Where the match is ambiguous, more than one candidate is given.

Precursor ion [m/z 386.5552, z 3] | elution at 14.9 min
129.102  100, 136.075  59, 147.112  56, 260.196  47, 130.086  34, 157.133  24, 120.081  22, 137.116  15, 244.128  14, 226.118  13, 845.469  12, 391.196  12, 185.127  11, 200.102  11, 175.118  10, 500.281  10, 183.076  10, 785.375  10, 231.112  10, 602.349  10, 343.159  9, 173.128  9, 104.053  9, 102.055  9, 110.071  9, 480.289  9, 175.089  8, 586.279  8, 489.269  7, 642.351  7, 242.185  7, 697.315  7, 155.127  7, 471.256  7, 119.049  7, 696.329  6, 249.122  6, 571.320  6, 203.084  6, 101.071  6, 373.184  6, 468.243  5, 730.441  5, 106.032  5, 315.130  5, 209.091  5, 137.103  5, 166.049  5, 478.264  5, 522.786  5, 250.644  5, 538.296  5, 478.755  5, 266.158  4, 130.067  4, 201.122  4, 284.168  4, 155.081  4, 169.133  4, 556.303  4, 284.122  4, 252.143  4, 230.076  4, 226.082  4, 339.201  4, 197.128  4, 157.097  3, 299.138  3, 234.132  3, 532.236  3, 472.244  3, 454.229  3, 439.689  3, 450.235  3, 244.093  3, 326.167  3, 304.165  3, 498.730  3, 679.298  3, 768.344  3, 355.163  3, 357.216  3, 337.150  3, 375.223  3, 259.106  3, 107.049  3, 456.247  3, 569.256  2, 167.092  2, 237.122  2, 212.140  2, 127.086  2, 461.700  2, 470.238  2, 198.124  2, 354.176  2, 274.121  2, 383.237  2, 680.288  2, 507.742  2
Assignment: IAQDKLNDIK
ID confidence: very high, 99%
Modified residues: none
Theoretical neutral mass: 1156.6452 Da
Error: -1.2 ppm
Share of listed intensity explained: 44%
Backbone bonds with an ion: 9 of 9
Taxon: Homo sapiens
Neutral mass: 1156.644 Da
Residues the ladder does not order: none
Peak identities: y1 = 147.112; y2 = 260.196; y3 = 375.223; y4 = 489.269; y5 = 602.349; y6 = 730.441; y7 = 845.469; y9++ = 522.786; b2 = 185.127; b5 = 556.303; y1-H2O = 129.102; y1-NH3 = 130.086; y2-H2O = 242.185; y3-H2O = 357.216; y4-H2O = 471.256; y8-H2O++ = 478.264; y8-NH3++ = 478.755; b5-H2O = 538.296; a2 = 157.133; internal AQD = 315.130; internal LND = 343.159; internal LNDI = 456.247; immonium Q = 101.071

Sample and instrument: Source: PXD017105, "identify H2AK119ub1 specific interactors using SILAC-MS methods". Organism of origin: Homo sapiens. The sample: strain: HEK293T; material: nuclear extract pull-down; extract: mononucleosome pull-down, in-gel digest; bait: H2AK119ub1 mononucleosome and unmodified H2A mononucleosome mixed. Protease used: trypsin. Acquired on Q Exactive with HCD.